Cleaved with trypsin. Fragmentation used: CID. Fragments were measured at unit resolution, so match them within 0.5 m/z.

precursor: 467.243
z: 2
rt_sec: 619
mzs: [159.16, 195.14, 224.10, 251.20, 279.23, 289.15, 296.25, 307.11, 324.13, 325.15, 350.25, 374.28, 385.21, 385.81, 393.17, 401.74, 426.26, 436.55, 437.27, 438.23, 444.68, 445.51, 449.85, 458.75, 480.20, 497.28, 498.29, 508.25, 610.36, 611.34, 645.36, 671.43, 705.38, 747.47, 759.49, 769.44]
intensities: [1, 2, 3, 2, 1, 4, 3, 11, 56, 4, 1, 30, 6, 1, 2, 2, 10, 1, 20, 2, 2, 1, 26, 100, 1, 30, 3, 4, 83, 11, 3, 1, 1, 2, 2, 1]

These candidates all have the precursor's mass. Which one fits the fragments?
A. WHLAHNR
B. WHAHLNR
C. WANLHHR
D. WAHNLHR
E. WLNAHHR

The answer is A. Series b and y, matched ions: 11 for A, 7 for B, 3 for C, 3 for D and 3 for E.

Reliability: 0.99
Fragment matches: 289.15 (y2), 296.25 (a2), 307.11 (b2-NH3), 324.13 (b2), 374.28 (y6^2), 426.26 (y3), 437.27 (b3), 438.23 (b3 iso1), 497.28 (y4), 498.29 (y4 iso1), 508.25 (b4), 610.36 (y5), 611.34 (y5 iso1), 645.36 (b5), 747.47 (y6)